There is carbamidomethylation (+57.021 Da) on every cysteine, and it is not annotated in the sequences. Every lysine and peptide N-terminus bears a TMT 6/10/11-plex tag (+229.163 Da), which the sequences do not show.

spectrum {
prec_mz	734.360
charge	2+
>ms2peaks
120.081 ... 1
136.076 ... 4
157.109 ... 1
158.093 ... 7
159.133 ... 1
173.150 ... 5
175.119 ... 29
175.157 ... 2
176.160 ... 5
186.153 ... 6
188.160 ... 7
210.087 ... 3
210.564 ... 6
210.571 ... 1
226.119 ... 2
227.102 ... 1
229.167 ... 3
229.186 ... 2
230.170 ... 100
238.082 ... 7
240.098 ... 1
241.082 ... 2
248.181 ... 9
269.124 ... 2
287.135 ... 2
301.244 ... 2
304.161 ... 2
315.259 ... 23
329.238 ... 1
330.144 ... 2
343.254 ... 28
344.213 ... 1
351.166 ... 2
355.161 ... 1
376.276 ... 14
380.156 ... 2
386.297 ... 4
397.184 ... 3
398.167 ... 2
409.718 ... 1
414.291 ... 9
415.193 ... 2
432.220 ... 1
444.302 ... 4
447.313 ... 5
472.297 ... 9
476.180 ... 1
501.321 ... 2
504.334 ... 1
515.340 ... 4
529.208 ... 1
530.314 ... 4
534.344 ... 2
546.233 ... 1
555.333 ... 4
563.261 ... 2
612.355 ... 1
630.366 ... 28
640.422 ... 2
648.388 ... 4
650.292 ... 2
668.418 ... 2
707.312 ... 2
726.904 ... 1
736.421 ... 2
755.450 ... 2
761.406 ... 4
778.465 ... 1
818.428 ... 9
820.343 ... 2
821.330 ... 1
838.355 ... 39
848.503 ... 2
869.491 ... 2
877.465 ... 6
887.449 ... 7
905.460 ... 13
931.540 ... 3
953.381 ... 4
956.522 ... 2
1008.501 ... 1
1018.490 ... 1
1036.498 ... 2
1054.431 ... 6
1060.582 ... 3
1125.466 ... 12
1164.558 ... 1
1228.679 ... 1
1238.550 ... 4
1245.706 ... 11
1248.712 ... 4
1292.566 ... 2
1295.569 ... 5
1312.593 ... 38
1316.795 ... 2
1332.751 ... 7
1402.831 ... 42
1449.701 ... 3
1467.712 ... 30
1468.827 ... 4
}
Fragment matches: y1 at 175.12 | y2 at 304.16 | y3 at 432.22 | y4 at 563.26 | y5 at 650.29 | y6 at 707.31 | y7 at 838.36 | y8 at 953.38 | y9 at 1054.43 | y10 at 1125.47 | b1 at 343.25 | b2 at 414.29 | b3 at 515.34 | b4 at 630.37 | b5 at 761.41 | b6 at 818.43 | b7 at 905.46 | b8 at 1036.50 | b9 at 1164.56 | y1-H2O at 157.11 | y1-NH3 at 158.09 | y2-NH3 at 287.14 | y3-NH3 at 415.19 | y4-NH3 at 546.23 | y7-H2O at 820.34 | y7-NH3 at 821.33 | b4-H2O at 612.36 | b7-H2O at 887.45 | b8-H2O at 1018.49 | a1 at 315.26 | a2 at 386.30 | a7 at 877.47 | a8 at 1008.50 | prec at 1467.71 | internal SMQE at 476.18 | cleaved tag at 230.17
Leading candidate: LATDMGSMQER (confidence 99%)
Monoisotopic mass: 1466.7060 Da | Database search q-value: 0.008 | Precursor neutral mass: 1466.705 Da | Peptide ends: one end was not made by the enzyme | Order not shown by the fragments: none

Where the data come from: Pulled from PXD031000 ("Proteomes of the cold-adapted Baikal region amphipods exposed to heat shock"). Sample details: organism: Eulimnogammarus verrucosus; material: whole body; mixed conditions: heat shock (24.6 °C, 24 h), control 6 °C before and after exposition, pooled reference. The digestion used trypsin. The measurements were made on Q Exactive. Fragment m/z values are singly charged equivalents where a charge could be assigned, and as recorded otherwise.